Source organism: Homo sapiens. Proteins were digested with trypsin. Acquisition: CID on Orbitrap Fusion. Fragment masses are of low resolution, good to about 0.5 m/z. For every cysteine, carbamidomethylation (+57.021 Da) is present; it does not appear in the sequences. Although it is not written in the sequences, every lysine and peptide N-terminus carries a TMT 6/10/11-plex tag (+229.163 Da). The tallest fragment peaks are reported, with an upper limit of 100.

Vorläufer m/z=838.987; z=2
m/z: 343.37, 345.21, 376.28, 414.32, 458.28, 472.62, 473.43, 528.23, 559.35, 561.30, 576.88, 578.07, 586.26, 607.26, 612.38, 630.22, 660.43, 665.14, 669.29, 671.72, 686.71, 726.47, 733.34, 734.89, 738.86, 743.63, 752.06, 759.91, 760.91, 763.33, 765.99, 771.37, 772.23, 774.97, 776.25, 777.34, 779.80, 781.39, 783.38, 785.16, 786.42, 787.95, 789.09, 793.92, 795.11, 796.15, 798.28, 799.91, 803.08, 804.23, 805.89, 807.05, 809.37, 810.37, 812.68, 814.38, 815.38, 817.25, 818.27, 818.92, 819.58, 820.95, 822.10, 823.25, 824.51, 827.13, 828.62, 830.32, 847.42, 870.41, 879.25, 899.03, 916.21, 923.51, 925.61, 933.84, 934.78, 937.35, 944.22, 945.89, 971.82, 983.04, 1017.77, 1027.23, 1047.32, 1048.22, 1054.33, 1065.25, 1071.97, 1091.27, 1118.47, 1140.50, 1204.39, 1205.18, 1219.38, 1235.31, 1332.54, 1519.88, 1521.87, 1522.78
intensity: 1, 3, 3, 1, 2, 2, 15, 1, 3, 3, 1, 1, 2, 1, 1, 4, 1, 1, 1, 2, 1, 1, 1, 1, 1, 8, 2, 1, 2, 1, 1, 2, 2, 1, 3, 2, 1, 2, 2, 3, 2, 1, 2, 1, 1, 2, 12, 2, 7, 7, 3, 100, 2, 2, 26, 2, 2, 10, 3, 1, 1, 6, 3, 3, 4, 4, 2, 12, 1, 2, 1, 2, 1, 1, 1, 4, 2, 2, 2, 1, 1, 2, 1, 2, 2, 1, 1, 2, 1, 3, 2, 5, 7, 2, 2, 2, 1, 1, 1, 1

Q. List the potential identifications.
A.
1) DLTALSNM[Oxidation]LPK 0.99

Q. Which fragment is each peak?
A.
m/z 345.21: b1
m/z 376.28: y1
m/z 473.43: y2
m/z 559.35: b3
m/z 586.26: y3
m/z 630.22: b4
m/z 743.63: b5
m/z 812.68: b6-H2O

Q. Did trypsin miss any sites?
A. None present.

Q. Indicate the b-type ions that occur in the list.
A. b1, b3, b4 and b5.